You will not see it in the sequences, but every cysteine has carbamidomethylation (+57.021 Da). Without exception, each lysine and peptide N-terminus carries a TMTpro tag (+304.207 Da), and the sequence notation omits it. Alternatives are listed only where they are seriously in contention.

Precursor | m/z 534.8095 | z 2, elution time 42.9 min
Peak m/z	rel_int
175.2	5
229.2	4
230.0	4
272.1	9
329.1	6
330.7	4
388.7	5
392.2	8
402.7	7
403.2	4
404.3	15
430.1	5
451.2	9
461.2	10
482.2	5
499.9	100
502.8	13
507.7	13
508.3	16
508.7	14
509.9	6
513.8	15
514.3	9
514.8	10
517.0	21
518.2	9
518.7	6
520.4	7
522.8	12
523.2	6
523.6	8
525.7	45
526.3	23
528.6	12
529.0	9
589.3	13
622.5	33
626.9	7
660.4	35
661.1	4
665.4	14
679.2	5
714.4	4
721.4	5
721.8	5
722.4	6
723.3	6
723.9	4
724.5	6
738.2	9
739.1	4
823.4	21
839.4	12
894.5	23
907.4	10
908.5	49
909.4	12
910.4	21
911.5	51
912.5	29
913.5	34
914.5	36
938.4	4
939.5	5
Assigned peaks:
y(1) +R	175.2
y(6)	665.4
b(1) +V	404.3
b(3) +NA	589.3
b(4) +A	660.4
b(5) +Y	823.4
b(6) +A	894.5
y(2)-NH3	229.2
y(3)-NH3	392.2
parent-H2O++	525.7
Putative peptide: VNAAYAR, strong, 95%
Modified residues: only the fixed ones; Formula: C41[13C]7H78N12[15N]2O13; Precursor mass error: -0.4 ppm; Intensity explained: 20%; Cleavages seen: 5 of 6; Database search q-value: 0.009; From protein: J domain-containing protein (KY5_4105, A0A291QCD3); Location: 185-191; Neutral mass: 1067.604 Da

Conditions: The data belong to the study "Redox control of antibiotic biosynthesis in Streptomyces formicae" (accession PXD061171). The sample comes from Streptomyces formicae. Proteins were cut into peptides with trypsin. Acquisition details: instrument Orbitrap Eclipse, fragmentation CID. The fragment scans are low resolution (about ±0.5 m/z).